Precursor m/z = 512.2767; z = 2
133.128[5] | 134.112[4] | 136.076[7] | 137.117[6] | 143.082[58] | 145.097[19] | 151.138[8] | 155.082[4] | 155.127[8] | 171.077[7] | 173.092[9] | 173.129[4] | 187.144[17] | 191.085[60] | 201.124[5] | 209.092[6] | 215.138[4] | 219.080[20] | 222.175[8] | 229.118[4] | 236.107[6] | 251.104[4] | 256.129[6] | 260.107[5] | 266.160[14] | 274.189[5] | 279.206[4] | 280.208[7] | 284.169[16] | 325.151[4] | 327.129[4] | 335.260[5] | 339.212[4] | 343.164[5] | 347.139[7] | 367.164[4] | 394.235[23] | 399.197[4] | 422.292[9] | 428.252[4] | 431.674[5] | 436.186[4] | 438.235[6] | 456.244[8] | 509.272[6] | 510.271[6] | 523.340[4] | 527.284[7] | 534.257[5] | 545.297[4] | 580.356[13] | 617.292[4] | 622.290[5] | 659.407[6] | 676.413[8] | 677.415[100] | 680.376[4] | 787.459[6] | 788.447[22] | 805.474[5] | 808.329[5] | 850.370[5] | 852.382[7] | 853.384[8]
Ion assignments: 151.138 y1, 222.175 y2, 335.260 y3, 422.292 y4, 523.340 y5, 580.356 y6, 677.415 y7, 339.212 y7++, 805.474 y8, 219.080 b2, 347.139 b3, 133.128 y1-H2O, 134.112 y1-NH3, 659.407 y7-H2O, 787.459 y8-H2O, 788.447 y8-NH3, 394.235 y8-H2O++, 191.085 a2, 155.082 int PG, 173.129 int SL-CO, 201.124 int SL, 256.129 int PGT, 260.107 int MQ, 343.164 int PGTS, 456.244 int PGTSL, 527.284 int PGTSLA
Best hit: SMQPGTSLAK(+4) 99%
Formula: C42H70[2H]4N12O15S | Monoisotopic mass: 1022.5368 Da | From protein: tRNA methyltransferase 10 homolog C (TRMT10C, Q7L0Y3) | Location: 316-325 | Precursor neutral mass: 1022.539 Da | Order not shown by the fragments: S1-M2

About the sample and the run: Organism of origin: Homo sapiens. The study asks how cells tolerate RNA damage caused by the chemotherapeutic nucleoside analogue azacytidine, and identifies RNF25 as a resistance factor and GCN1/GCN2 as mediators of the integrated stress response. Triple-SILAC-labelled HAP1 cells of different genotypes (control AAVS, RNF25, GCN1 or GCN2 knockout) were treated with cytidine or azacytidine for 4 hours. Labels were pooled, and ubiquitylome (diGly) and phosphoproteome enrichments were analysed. The peptides come from proteins digested with trypsin. Instrument: Q Exactive Plus; fragmentation: HCD.